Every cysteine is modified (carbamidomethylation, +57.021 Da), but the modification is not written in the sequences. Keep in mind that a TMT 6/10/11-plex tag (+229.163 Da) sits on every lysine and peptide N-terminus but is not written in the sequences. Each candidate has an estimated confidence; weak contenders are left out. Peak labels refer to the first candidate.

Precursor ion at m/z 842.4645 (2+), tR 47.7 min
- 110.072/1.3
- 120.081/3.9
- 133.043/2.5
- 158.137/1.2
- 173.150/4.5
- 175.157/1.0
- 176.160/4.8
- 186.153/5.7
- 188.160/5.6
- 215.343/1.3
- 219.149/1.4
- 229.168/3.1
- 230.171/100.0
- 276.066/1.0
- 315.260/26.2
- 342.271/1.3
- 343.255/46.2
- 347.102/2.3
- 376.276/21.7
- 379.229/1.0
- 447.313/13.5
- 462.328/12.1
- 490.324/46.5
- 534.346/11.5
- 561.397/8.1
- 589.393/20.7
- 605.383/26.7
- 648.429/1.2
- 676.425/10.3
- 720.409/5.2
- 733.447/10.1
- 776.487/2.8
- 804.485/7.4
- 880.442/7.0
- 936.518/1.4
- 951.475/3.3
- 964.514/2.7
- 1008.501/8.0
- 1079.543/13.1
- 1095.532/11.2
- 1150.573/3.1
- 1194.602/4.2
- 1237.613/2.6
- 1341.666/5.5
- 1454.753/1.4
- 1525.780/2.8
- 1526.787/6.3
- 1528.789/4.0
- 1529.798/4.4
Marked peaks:
immonium F 120.081
immonium C(cam) 133.043
intact tag 230.171
internal-CD 276.066
a1 315.260
b1 343.255
internal-ACD 347.102
y1 376.276
y2 447.313
a2 462.328
b2 490.324
y3 534.346
a3 561.397
b3 589.393
y4 605.383
a4 648.429
b4 676.425
y5 720.409
b5 733.447
a6 776.487
b6 804.485
y6 880.442
a7 936.518
y7 951.475
b7 964.514
y8 1008.501
b8 1079.543
y9 1095.532
b9 1150.573
y10 1194.602
b10 1237.613
y11 1341.666
Top hit: LFVSGACDASAK
Estimated probability: 99%
Modifications: only the fixed ones; Theoretical neutral mass: 1682.9067 Da; Precursor mass error: +4.6 ppm; Source protein: Guanine nucleotide-binding protein G(I)/G(S)/G(T) subunit beta-1 (Gnb1, P62874); Location: 198-209; Organism: Mus musculus

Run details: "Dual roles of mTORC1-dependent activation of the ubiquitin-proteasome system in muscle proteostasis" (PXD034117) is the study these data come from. Material from Mus musculus was analysed. Experimental condition: material: skeletal muscle. Protease: trypsin. Instrument: Q Exactive HF.